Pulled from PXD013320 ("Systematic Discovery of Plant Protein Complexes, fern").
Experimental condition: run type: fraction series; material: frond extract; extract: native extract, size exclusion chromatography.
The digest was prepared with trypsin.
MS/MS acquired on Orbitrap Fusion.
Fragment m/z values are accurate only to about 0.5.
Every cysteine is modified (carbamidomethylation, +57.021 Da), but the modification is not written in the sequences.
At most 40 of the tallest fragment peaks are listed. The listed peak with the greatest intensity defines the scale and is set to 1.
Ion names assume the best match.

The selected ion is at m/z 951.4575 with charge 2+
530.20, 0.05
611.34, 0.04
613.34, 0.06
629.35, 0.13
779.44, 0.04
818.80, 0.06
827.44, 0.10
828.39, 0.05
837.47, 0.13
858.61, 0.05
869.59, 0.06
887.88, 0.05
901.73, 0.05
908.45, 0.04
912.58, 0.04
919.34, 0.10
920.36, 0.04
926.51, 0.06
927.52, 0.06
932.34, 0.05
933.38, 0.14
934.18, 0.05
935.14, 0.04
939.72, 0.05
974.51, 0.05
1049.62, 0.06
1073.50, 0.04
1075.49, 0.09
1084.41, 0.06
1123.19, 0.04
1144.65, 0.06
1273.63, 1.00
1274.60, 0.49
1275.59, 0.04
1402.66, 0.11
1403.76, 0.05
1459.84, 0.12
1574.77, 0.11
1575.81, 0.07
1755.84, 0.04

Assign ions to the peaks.
613.34 y5 | 974.51 y8 | 1273.63 y11 | 1402.66 y12 | 1459.84 y13 | 1574.77 y14 | 837.47 y15^2+ | 629.35 b6 | 1755.84 b16 | 611.34 b6-18 | 827.44 y7 or b8 | 1075.49 b10 or y9 | 1274.60 y11 M+1 | 1403.76 y12 M+1 | 1575.81 y14 M+1

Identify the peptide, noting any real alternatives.
VEVDGEPTTFTLSYTDK
Probability: 99%

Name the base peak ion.
At m/z 1273.63 the ion is y11, which denotes the last 11 residues (PTTFTLSYTDK), charge 1+.

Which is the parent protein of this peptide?
Uncharacterized protein (KP509_05G082600, A0A8T2UW13), residues 192 to 208; number of other genes with the same peptide: 1.